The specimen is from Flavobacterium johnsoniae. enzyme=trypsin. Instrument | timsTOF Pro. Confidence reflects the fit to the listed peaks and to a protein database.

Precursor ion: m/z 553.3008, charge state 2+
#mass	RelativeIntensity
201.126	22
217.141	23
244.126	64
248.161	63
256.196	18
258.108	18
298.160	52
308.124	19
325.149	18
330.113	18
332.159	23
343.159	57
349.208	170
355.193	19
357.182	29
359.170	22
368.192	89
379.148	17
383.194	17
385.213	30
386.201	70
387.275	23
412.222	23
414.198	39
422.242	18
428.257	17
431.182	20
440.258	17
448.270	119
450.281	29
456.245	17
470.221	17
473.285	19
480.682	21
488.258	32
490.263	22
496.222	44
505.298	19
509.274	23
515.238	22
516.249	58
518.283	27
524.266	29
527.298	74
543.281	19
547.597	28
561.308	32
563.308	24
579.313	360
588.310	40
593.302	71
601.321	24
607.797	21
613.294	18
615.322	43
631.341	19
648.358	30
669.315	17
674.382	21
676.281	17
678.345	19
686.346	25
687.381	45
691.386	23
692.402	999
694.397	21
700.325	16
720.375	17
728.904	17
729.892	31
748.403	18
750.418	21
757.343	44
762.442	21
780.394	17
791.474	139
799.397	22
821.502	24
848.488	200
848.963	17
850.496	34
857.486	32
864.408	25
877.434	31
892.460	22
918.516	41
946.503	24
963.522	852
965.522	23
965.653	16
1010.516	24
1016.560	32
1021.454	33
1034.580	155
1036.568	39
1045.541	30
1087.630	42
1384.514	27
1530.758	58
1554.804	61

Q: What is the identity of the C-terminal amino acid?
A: Lysine, K.

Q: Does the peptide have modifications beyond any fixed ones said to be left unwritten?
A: Yes, it bears deamidation on N3.

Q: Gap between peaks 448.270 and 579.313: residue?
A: The residue matching the gap of 131.043 is methionine (M), residue mass 131.040.

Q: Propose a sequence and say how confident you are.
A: AAN[Deamidated]GVIMVTTK
P(correct): 99%

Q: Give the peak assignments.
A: 248.161 = y2 | 349.208 = y3 | 448.270 = y4 | 579.313 = y5 | 692.402 = y6 | 791.474 = y7 | 848.488 = y8 | 963.522 = y9 | 258.108 = b3 | 414.198 = b5 | 561.308 = y5-18 | 674.382 = y6-18 | 946.503 = y9-17 | 1016.560 = y10-18 | 509.274 = b6-18 | 386.201 = a5 | 343.159 = int AN[Deamidated]GV

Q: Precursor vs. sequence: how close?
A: m/z (calc) = 553.2997; error = +1.9 ppm.